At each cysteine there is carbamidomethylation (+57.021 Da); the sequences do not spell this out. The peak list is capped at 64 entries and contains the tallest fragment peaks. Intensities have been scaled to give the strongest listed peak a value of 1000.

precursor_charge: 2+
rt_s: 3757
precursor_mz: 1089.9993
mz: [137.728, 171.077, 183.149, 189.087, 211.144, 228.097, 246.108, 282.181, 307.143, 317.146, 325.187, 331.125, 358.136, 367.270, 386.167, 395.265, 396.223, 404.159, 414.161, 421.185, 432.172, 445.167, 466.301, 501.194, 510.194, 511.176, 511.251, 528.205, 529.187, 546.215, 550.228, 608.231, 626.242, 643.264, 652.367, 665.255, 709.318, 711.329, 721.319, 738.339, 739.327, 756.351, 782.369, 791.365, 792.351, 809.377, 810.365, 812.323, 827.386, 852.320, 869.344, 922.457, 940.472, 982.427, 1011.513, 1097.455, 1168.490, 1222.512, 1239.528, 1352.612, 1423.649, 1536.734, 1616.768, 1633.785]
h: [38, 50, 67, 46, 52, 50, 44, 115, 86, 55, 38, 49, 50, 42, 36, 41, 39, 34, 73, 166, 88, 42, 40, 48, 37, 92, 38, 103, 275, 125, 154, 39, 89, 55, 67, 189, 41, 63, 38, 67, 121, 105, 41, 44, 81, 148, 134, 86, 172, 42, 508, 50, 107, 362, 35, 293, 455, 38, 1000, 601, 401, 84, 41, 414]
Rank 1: TSGADNPLAIAADIGFDENCK
How sure: 99%
PTMs: only the fixed ones; Elemental formula: C91H143N25O35S; Share of listed intensity explained: 90%; Cleavages seen: 18 of 20; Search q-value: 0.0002; Taxon: Glycine max; Observed mass: 2177.984 Da; Order taken from the database: T1-S2, C20-K21
Marked peaks: y11 = 1239.528; y12 = 1352.612; y7 = 869.344; y10 = 1168.490; y15 = 1633.785; y13 = 1423.649; y8 = 982.427; y9 = 1097.455; b6-17 = 529.187; y5 = 665.255; b9 = 827.386; y3 = 421.185; y4 = 550.228; b9-18 = 809.377; b9-17 = 810.365; b6 = 546.215; b8-17 = 739.327; int(PLA) = 282.181; b10 = 940.472; b8 = 756.351; b6-18 = 528.205; b7-17 = 626.242; b5 = 432.172; y6 = 812.323; y2 = 307.143; y14 = 1536.734; b5-18 = 414.161; b8-18 = 738.339; int(PL-28) = 183.149; b4 = 317.146; b7 = 643.264; int(PL) = 211.144; b10-18 = 922.457; b3-18 = 228.097; b2-18 = 171.077; int(GADN) = 358.136; int(SGAD) = 331.125; b2 = 189.087; b3 = 246.108; y7-17 = 852.320; y15-17 = 1616.768; int(PLAI) = 395.265; int(PLAIA) = 466.301; int(NPLA) = 396.223; y11-17 = 1222.512; int(NPL) = 325.187; b11 = 1011.513; y3-17 = 404.159

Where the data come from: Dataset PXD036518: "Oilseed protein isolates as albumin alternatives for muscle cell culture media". Alkaline extraction (pH 12.5), acid precipitation (pH 4.5), resolubilization at pH 7.2, 3 kDa ultrafiltration; DTT/IAA, S-trap trypsin digestion; nanoLC C18 100-min gradient, Orbitrap Exploris 480 DDA. Conditions of this sample: organism: Glycine max; material: soybean protein isolate; extract: alkaline extraction, acid precipitation, soluble at pH 7.2, ultrafiltration 3 kDa. Protein cleavage by trypsin. MS/MS on Orbitrap Exploris 480, fragmentation by HCD.